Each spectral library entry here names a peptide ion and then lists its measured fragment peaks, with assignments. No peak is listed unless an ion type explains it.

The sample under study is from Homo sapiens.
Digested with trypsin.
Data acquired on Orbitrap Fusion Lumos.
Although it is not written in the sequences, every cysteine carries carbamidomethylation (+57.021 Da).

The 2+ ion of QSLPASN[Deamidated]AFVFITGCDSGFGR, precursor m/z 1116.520
198.09,129 "b2-H2O"; 216.10,154 "b2"; 311.17,223 "b3-H2O"; 329.18,210 "b3"; 442.19,166 "internal-PASN[Deamidated]A"; 523.26,333 "y5"; 855.34,289 "y8"; 952.43,344 "y18++"; 956.39,632 "y9"; 1069.48,425 "y10"
1216.54,1000 "y11"; 1315.61,379 "y12"; 1462.66,471 "y13"; 1533.72,456 "y14"; 1648.73,398 "y15"; 1735.78,378 "y16"; 1903.86,471 "y18"
Match confidence: highly likely